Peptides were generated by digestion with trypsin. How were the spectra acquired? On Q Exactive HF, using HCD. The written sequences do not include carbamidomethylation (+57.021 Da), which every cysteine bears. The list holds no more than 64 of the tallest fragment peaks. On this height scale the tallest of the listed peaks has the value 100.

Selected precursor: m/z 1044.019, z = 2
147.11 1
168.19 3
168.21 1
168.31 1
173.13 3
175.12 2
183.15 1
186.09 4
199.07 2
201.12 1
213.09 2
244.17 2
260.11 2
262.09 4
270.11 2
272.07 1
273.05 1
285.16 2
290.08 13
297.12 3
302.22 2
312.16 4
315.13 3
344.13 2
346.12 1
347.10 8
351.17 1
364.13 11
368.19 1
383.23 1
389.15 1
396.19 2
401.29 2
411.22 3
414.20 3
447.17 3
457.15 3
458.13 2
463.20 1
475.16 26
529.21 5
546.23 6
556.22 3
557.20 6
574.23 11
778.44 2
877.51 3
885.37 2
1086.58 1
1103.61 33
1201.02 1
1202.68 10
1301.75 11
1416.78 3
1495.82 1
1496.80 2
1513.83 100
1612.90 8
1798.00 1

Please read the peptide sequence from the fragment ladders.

Converting the precursor at m/z 1044.019 (2+) to neutral mass gives 2086.023 Da.

y-ion ladder, read starting at the C-terminus, from H2O plus a proton (19.018):
y1 175.12: +156.10 = R
y3 401.29: +226.17 = tentatively L/I + L/I
y? 778.44: +377.15 = a gap of unknown composition
y? 877.51: +99.07 = V
y? 1103.61: +226.10 = a gap that may be E + P (this step gives no order)
y? 1202.68: +99.07 = V
y? 1301.75: +99.07 = V
y? 1416.78: +115.03 = D
y? 1513.83: +97.05 = P
y? 1612.90: +99.07 = V
Delta mass, final y ion to intact peptide (MH+): 474.13 = a gap of unknown composition

b series, N-terminal end first, starting from the mass of a proton (1.007):
b2 290.08: +289.07 = a gap that may be C(+57.02) + E (this step gives no order)
b3 347.10: +57.02 = G
b4 475.16: +128.06 = Q
b5 574.23: +99.07 = V
b? 885.37: +311.14 = a gap of unknown composition

Result: <gap 289.07>GQVPDVV<gap 226.10>V<gap 377.15><gap 226.17>R, incomplete where a mass is shown.

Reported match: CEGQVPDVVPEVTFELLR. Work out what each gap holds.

The gap of 289.07 is C[Carbamidomethyl]E, calculated 289.073.
The gap of 226.10 is PE, calculated 226.095.
The gap of 377.15 is TFE, calculated 377.159.
The gap of 226.17 is LL, calculated 226.168.
Calculated mass 2086.040 Da; observed 2086.023 Da.

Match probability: 90%
Explained peaks: y1 = 175.12; y3 = 401.29; y6 = 778.44; y7 = 877.51; y9 = 1103.61; y10 = 1202.68; y11 = 1301.75; y12 = 1416.78; y13 = 1513.83; y14 = 1612.90; b2 = 290.08; b3 = 347.10; b4 = 475.16; b5 = 574.23; b8 = 885.37; y9-NH3 = 1086.58; y13-H2O = 1495.82; y13-NH3 = 1496.80; b2-H2O = 272.07; b4-H2O = 457.15; b4-NH3 = 458.13; b5-H2O = 556.22; b5-NH3 = 557.20; a2 = 262.09; a4 = 447.17; a5 = 546.23; int(VT-CO) = 173.13; int(GQ) = 186.09; int(VT) = 201.12; int(PD) = 213.09; int(GQV) = 285.16; int(EGQ-H2O) = 297.12; int(VPD) = 312.16; int(EGQ) = 315.13; int(VPDV) = 411.22; int(EGQV) = 414.20